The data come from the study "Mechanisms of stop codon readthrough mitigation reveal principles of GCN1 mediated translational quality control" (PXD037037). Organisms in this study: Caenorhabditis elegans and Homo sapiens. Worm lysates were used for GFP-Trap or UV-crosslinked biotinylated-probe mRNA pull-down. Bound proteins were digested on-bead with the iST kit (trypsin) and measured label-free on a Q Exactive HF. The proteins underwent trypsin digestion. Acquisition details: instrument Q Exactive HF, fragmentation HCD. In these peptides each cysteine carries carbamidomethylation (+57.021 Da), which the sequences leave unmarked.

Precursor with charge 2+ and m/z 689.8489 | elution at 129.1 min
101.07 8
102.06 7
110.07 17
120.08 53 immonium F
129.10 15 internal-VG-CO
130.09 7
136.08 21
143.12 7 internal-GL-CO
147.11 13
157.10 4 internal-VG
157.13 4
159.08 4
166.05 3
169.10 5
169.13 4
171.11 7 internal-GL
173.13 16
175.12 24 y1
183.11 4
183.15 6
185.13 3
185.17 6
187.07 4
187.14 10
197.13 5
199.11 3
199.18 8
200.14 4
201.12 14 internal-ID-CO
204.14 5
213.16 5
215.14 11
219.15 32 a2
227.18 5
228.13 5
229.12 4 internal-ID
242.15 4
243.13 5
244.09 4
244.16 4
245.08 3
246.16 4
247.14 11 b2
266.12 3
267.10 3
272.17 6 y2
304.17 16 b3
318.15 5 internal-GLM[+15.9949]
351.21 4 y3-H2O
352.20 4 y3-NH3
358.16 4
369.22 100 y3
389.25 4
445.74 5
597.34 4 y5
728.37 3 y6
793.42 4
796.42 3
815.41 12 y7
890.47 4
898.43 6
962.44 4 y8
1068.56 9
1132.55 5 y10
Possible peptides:
  FVGLM[+15.9949]SMIDPPR: 99%
PTMs: oxidation on M5; Calculated mass: 1377.6785 Da; Backbone bonds with an ion: 9 of 11; Residues whose order the peaks leave open: F1-V2, I8-D9